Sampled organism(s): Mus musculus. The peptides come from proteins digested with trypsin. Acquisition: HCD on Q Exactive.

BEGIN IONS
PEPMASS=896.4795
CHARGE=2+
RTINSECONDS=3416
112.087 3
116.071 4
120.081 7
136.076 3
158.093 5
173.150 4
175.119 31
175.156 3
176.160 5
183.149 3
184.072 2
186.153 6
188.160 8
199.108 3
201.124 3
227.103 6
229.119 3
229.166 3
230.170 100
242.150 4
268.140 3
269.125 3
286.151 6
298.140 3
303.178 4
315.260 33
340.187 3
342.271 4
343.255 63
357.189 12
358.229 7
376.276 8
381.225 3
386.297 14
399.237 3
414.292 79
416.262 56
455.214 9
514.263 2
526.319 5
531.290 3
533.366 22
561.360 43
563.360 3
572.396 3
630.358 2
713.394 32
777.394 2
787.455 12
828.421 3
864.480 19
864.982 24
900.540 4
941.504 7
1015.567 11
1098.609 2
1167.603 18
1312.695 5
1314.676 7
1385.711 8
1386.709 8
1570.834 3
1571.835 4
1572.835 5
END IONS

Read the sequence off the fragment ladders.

A precursor at m/z 896.4795 with charge 2+ means a neutral mass of 1790.944 Da.

y series | from C-terminus | start H2O + H+ (19.018):
y1 175.119: +156.101 = R
y2 303.178: +128.059 = Q
y3 416.262: +113.084 = L/I
y4 531.290: +115.028 = D
y5 630.358: +99.068 = V
y6 777.394: +147.036 = M(+15.99)
MH+ - last y ion: 1014.56 = a gap, not read here

b series, reading in from the N-terminus, initial value a proton (1.007):
b1 343.255: +342.248 = L/I with the terminal +229.16
b2 414.292: +71.037 = A
b3 561.360: +147.068 = F
b5 787.455: +226.095 = maybe E + P; order not shown
b6 900.540: +113.085 = L/I
b7 1015.567: +115.027 = D

These steps get as far as (+229.16)-LAF[226.095 Da]LDM(+15.99)VDLQR, leaving the gaps open. Leu and Ile weigh the same, so both are written L.

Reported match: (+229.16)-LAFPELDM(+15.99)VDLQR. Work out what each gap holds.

PE accounts for the 226.095 gap (calc. 226.095).
The whole peptide comes to 1790.944 Da, against 1790.944 measured.

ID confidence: 0.99
Fragment ions:
imm(R-NH3): 112.087
imm(F): 120.081
y1-NH3+: 158.093
y1+: 175.119
internal-PE-CO: 199.108
internal-LD-CO: 201.124
internal-PE: 227.103
internal-LD: 229.119
whole tag: 230.170
internal-LQ: 242.150
y2-NH3+: 286.151
y2+: 303.178
a1+: 315.260
internal-PEL: 340.187
b1+: 343.255
a2+: 386.297
y3-NH3+: 399.237
b2+: 414.292
y3+: 416.262
internal-PELD: 455.214
y4-NH3+: 514.263
y4+: 531.290
a3+: 533.366
b3+: 561.360
y5+: 630.358
y6-CH4SO+: 713.394
y6+: 777.394
b5+: 787.455
y7-CH4SO+: 828.421
p-CH4SO++: 864.480
p-CH4SO++ isotope: 864.982
b6+: 900.540
y8-CH4SO+: 941.504
b7+: 1015.567
b8-CH4SO+: 1098.609
y10-CH4SO+: 1167.603
b10-CH4SO+: 1312.695
y11-CH4SO+: 1314.676
y12-CH4SO+: 1385.711
y12-CH4SO+ isotope: 1386.709